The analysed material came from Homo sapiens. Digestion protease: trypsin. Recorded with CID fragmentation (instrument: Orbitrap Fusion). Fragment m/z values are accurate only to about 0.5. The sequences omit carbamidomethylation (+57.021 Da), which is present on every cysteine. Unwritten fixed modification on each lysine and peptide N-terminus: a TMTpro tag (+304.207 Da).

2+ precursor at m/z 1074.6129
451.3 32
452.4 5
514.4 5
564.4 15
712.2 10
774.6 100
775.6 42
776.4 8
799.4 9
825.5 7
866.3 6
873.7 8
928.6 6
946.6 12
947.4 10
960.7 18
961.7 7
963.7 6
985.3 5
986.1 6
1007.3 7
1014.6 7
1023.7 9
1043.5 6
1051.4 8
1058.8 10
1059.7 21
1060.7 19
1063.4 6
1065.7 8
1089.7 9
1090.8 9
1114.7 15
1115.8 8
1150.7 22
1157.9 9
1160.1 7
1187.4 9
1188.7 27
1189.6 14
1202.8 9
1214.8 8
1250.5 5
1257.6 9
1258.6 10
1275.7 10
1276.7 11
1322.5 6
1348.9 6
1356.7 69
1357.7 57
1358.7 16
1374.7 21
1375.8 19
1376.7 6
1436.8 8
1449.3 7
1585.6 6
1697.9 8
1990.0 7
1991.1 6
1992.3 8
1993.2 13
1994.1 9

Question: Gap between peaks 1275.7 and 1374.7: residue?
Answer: That is a gap of 99.0, so it matches valine (V) (residue mass 99.1).

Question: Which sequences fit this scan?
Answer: MFESFIESVPLLK
Match probability: 0.99
Other candidates: none close

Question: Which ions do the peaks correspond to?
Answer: 451.3 y(1), 564.4 y(2), 774.6 y(4), 873.7 y(5), 960.7 y(6), 1089.7 y(7), 1202.8 y(8), 1436.8 y(10), 712.2 b(3), 799.4 b(4), 946.6 b(5), 1059.7 b(6), 1188.7 b(7), 1275.7 b(8), 1374.7 b(9), 1697.9 b(12), 928.6 b(5)-H2O, 1257.6 b(8)-H2O, 1356.7 b(9)-H2O, 1065.7 prec-H2O++, 452.4 y(1) isotope, 775.6 y(4) isotope, 961.7 y(6) isotope, 1189.6 b(7) isotope, 1357.7 b(9)-H2O isotope, 1375.8 b(9) isotope